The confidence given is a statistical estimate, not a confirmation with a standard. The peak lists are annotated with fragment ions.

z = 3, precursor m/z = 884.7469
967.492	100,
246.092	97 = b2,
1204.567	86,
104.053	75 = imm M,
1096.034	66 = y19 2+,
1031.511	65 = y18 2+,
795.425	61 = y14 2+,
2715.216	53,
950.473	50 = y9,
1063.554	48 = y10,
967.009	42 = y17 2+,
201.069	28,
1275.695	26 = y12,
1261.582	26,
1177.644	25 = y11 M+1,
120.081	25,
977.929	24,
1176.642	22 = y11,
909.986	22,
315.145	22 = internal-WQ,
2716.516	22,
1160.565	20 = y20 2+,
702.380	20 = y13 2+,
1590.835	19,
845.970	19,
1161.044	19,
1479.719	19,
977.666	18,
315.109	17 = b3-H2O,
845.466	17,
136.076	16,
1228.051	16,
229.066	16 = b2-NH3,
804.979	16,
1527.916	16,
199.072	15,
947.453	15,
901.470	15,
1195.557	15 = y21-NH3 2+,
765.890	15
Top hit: MNSEEEDEVWQVIIGARAEMTSK
Confidence: 0.99
Chemical formula: C111H178N30O41S2
Calculated mass: 2651.2207 Da
Explained intensity: 53%
Bond coverage: 11 of 22
Source protein: Diablo IAP-binding mitochondrial protein (DIABLO, Q9NR28)
Position in protein: 124-146
Observed mass: 2651.219 Da
Stretches of unproven order: M1-N2, D7-V9, G15-K23

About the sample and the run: The sample analysed here came from Homo sapiens. Peptides were generated by digestion with trypsin. For these spectra the fragmentation method was HCD.